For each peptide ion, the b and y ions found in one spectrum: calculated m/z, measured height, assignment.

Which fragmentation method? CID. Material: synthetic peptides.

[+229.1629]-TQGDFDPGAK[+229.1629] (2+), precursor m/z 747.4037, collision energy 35
331.218 20 b1
376.276 40 y1
447.313 20 y2
459.276 20 b2
504.334 20 y3
601.387 999 y4
631.325 160 b4
716.414 40 y5
778.393 20 b5
863.482 70 y6
893.420 839 b6
1035.531 20 y8
1118.532 20 b9
1163.589 10 y9

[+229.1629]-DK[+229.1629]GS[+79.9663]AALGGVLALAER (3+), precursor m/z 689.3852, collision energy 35
345.197 130 b1
351.731 60 b2 2+
375.199 80 y3
380.242 110 b3 2+
386.240 20 y7 2+
414.751 999 y8 2+
443.261 20 y9 2+
463.741 50 b4 2+
488.283 90 y4
499.260 30 b5 2+
499.803 10 y10 2+
534.778 30 b6 2+
535.322 509 y11 2+
559.320 180 y5
570.840 160 y12 2+
591.320 559 b7 2+
619.831 120 b8 2+
648.342 310 b9 2+
654.340 130 y13 2+
672.404 330 y6
682.850 30 y14 2+
697.876 40 b10 2+
702.455 20 b2
754.418 170 b11 2+
759.477 30 b3
771.472 70 y7
789.936 190 b12 2+
828.494 170 y8
846.479 150 b13 2+
861.479 180 y15 2+
881.997 60 b14 2+
885.515 709 y9
946.518 170 b15 2+
998.599 360 y10
1068.549 10 b6
1069.636 130 y11
1140.674 240 y12

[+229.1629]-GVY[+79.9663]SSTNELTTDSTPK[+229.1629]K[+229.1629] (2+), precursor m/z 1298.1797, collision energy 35
376.276 40 y1
386.260 20 b2
629.290 30 b3
716.322 20 b4
733.534 40 y2
789.461 20 y10 2+
803.354 30 b5
830.586 519 y3
897.006 20 y12 2+
904.401 20 b6
931.634 120 y4
984.039 60 y14 2+
1018.666 999 y5
1110.546 80 b16 2+
1133.693 140 y6
1147.487 190 b8
1155.088 20 y16 2+
1234.741 689 y7
1260.571 140 b9
1335.788 140 y8
1361.619 20 b10
1448.872 130 y9
1462.666 30 b11
1577.915 609 y10
1664.725 20 b13
1691.958 40 y11
1765.773 20 b14
1793.006 30 y12
1880.038 20 y13
1967.070 20 y14

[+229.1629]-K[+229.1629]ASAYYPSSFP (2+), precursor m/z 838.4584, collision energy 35
490.302 40 b5 2+
534.256 40 y5
571.834 160 b6 2+
587.428 20 b1
620.361 20 b7 2+
658.465 10 b2
663.877 100 b8 2+
697.319 20 y6
707.393 260 b9 2+
745.497 10 b3
780.927 999 b10 2+
816.534 90 b4
979.598 60 b5
1018.452 20 y9
1142.661 210 b6
1413.778 20 b9

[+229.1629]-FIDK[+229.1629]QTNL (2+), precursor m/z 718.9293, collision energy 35
377.239 160 b1
481.807 110 b4 2+
490.323 110 b2
545.837 250 b5 2+
596.361 260 b6 2+
605.350 919 b3
653.382 999 b7 2+
832.509 779 y5
947.536 160 y6
962.608 20 b4
1060.620 170 y7
1090.666 20 b5
1191.714 10 b6

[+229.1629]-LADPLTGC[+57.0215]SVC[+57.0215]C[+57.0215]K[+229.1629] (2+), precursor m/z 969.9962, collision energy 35
343.254 80 b1
376.276 190 y1
414.291 70 b2
529.318 929 b3
536.306 30 y2
626.371 30 b4
696.337 130 y3
705.841 20 y10 2+
739.455 190 b5
795.405 40 y4
798.873 400 y12 2+
840.503 30 b6
882.438 70 y5
897.524 40 b7
1042.468 30 y6
1057.555 20 b8
1099.490 150 y7
1144.587 20 b9
1200.537 100 y8
1243.655 30 b10
1313.621 20 y9
1403.686 20 b11
1410.674 999 y10
1525.701 50 y11
1563.717 60 b12
1596.738 50 y12